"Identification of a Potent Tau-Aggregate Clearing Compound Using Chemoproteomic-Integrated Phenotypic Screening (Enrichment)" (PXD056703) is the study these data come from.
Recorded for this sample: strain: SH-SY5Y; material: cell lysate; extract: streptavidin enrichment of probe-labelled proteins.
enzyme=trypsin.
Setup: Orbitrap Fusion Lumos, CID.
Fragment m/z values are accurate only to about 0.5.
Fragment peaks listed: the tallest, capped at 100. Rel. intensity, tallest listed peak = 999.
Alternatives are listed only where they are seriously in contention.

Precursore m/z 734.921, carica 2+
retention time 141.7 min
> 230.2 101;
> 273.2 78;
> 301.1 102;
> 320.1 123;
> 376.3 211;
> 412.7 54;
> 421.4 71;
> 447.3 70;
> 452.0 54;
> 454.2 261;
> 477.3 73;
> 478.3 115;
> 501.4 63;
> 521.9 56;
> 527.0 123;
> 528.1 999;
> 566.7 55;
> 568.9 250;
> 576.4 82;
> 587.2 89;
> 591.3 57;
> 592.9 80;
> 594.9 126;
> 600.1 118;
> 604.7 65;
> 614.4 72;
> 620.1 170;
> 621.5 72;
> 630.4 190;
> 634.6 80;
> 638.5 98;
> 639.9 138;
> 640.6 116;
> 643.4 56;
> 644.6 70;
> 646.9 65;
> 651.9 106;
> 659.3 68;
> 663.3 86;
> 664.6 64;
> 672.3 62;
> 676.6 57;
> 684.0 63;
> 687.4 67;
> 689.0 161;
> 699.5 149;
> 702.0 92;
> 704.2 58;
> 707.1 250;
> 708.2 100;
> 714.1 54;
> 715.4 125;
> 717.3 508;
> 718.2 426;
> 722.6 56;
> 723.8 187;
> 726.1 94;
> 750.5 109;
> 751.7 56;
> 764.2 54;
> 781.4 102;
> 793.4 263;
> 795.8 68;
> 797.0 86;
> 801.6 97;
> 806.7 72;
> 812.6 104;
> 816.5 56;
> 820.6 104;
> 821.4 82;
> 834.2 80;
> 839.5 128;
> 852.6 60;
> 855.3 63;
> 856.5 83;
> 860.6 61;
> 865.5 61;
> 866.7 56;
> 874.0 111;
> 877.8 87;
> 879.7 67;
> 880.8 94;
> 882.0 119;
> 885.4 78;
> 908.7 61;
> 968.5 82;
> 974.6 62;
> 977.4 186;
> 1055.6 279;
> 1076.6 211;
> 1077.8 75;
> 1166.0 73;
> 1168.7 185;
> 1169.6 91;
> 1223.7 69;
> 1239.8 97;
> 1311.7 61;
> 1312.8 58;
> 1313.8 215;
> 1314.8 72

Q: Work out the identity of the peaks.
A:
y7 839.5
y8 968.5
y9 1055.6
y9 2+ 528.1
y10 1168.7
b1 301.1
b3 501.4
b4 630.4
b5 793.4
b7 977.4
b8 1076.6
b9 1223.7
a1 273.2
p-H2O 2+ 726.1
y10 iso1 1169.6

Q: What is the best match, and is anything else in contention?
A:
1. (tmt)-ALSEYLAVFAR: 0.99

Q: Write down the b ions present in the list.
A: b1, b3, b4, b5, b7, b8 and b9.

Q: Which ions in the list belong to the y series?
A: y7, y8, y9 and y10.

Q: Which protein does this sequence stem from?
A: Endoplasmic reticulum protein SC65 (P3H4, Q92791), residues 230 to 240.

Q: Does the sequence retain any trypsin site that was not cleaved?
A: It has none.